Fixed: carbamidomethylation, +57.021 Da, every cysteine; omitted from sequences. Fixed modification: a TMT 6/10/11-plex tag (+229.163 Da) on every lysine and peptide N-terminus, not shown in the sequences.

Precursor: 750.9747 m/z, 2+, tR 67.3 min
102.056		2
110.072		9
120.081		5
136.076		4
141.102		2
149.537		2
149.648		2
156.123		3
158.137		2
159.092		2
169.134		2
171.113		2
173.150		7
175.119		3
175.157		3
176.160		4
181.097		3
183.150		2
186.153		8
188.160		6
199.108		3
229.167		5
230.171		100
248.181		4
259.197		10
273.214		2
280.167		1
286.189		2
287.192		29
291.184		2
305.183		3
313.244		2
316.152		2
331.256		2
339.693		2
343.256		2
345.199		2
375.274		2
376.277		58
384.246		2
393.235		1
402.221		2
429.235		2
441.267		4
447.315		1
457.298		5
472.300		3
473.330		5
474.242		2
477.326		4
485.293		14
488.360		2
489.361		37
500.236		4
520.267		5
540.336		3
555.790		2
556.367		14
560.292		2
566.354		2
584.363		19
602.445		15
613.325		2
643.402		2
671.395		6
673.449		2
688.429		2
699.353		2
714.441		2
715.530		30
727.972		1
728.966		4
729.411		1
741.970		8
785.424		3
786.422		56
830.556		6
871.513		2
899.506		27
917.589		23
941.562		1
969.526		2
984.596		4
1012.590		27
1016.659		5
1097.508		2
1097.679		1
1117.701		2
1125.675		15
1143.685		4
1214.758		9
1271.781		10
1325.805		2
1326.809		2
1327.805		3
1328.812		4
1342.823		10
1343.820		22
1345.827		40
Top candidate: GPTVSDLILK 99%
Modifications: only the fixed ones
Precursor mass error: +1.3 ppm
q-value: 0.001
From protein: Si:ch211-103n10.5 (A0A669DER9)
Protein positions: 29-38
Residues whose order the peaks leave open: none
Marked peaks: 171.113: internal-PT-CO; 181.097: internal-PT-H2O; 199.108: internal-PT; 230.171: whole tag; 259.197: a(1); 287.192: b(1); 316.152: internal-SDL; 376.277: y(1); 384.246: b(2); 429.235: internal-SDLI; 457.298: a(3); 485.293: b(3); 489.361: y(2); 500.236: internal-PTVSD; 556.367: a(4); 566.354: b(4)-H2O; 584.363: b(4); 602.445: y(3); 613.325: internal-PTVSDL; 643.402: a(5); 671.395: b(5); 715.530: y(4); 741.970: p-H2O(2+); 786.422: b(6); 830.556: y(5); 871.513: a(7); 899.506: b(7); 917.589: y(6); 984.596: a(8); 1012.590: b(8); 1016.659: y(7); 1097.679: a(9); 1117.701: y(8); 1125.675: b(9); 1214.758: y(9)

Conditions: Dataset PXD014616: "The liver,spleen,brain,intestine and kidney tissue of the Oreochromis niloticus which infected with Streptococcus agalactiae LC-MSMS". The analysed material came from Oreochromis niloticus niloticus. Recorded for this sample: fraction: 5. Protease used: trypsin. Instrument and fragmentation method: Q Exactive, HCD.